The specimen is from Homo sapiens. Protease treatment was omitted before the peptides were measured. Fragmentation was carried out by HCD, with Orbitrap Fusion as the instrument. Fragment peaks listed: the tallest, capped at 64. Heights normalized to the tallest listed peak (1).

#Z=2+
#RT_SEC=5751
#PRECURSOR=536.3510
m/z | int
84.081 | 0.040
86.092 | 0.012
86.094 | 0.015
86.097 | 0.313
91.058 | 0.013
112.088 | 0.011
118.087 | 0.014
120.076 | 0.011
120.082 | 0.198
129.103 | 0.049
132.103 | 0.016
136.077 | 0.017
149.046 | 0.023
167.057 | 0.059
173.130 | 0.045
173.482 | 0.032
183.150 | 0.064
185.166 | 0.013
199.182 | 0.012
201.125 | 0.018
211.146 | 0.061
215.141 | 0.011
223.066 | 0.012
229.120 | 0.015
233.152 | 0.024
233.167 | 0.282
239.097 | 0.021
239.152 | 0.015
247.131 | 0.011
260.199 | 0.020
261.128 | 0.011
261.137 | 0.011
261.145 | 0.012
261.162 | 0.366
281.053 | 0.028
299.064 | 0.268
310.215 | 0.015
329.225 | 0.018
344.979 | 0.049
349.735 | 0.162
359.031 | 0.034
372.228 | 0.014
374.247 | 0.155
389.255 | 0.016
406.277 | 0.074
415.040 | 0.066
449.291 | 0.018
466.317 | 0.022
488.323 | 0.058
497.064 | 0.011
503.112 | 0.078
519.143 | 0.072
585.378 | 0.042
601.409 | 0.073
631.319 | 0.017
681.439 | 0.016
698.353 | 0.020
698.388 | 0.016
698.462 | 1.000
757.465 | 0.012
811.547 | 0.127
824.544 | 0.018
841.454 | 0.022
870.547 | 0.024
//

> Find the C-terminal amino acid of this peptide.
That is leucine or isoleucine (L/I).

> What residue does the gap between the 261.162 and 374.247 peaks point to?
They sit 113.085 apart, and that matches leucine or isoleucine (L/I) (residue mass 113.084).

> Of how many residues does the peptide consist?
9 residues.

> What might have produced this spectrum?
FLIPLVRTL [confident]

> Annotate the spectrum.
698.462 y6 | 261.162 b2 | 86.097 L/I immonium | 233.167 a2 | 120.082 F immonium | 349.735 y6^2 | 374.247 b3 | 811.547 y7 | 406.277 y7^2 | 601.409 y5 | 183.150 int. IP-CO | 211.146 int. IP | 488.323 y4 | 233.152 y2 | 466.317 int. PLVR | 681.439 y6-NH3 | 132.103 y1 | 389.255 y3 | 310.215 int. PLV | 372.228 y3-NH3 | 215.141 y2-H2O | 112.088 R-NH3 immonium

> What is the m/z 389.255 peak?
At m/z 389.255 the ion is y3, which denotes the last 3 residues (RTL), charge 1+.

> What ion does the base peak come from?
Ion y6 is the peak at m/z 698.462: the last 6 residues (PLVRTL), charge 1+.